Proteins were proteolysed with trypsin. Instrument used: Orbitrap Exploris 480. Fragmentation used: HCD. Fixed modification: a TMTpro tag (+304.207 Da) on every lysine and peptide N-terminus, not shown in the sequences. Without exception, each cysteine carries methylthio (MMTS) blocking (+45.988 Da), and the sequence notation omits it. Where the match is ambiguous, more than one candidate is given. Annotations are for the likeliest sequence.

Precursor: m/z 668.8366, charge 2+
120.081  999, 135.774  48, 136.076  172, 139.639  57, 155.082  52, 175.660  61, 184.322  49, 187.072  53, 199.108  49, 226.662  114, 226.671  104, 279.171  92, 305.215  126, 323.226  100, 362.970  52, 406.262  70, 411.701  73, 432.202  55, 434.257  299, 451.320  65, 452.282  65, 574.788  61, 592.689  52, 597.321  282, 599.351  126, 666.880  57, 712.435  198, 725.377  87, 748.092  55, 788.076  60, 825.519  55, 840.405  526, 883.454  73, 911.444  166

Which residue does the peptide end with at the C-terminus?
Phenylalanine, F.

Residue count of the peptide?
Peptide length = 8 residues.

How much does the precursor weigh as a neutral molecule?
With 1.00728 as the proton mass, (m/z − 1.00728) × 2 = 1335.659 Da.

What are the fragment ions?
120.081 immonium F, 840.405 b4, 434.257 b1, 597.321 b2, 136.076 immonium Y, 911.444 b5, 305.215 cleaved tag, 279.171 y2, 725.377 b3, 883.454 a5, 406.262 a1, 187.072 int. DA

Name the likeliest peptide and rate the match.
EYQDAFLF
Estimated confidence: 0.99

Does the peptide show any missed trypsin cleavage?
The peptide contains none.

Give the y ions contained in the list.
y2.

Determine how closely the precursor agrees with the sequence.
The theoretical value, m/z 668.8409, yields a relative error of -6.4 ppm.